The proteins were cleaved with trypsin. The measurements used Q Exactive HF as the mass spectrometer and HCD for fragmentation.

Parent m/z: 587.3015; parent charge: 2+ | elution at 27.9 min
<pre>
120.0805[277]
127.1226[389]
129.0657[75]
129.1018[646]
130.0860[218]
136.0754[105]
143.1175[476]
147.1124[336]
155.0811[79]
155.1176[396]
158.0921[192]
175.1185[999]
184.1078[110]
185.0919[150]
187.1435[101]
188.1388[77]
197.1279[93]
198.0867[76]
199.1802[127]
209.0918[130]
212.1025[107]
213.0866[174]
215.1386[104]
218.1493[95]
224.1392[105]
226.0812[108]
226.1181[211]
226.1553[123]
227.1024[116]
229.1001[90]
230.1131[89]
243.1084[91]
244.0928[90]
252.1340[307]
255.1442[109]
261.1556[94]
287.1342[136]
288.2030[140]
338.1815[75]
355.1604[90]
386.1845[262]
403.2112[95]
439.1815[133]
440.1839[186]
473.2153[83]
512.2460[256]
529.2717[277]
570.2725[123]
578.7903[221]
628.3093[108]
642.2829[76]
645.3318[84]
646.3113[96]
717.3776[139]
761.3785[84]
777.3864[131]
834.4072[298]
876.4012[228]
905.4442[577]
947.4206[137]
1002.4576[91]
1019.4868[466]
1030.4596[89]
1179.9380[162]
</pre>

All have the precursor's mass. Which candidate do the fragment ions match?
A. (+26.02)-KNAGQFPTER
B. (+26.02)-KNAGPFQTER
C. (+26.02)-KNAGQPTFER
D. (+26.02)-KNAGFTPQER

D; (+26.02)-KNAGFTPQER.

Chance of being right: 90%
Peak identities: 175.1185 (y1+), 905.4442 (y8+), 1019.4868 (y9+), 155.1176 (b1+), 127.1226 (a1+), 252.1340 (b2-NH3+), 834.4072 (y7+), 529.2717 (y4+), 120.0805 (imm F), 512.2460 (y4-NH3+), 578.7903 (prec-NH3++), 226.1181 (PQ internal), 158.0921 (y1-NH3+), 287.1342 (y2-NH3+), 777.3864 (y6+), 628.3093 (b6-NH3+), 243.1084 (NAG internal), 1002.4576 (y9-NH3+), 355.1604 (PQE internal), 645.3318 (b6+), 129.0657 (AG internal)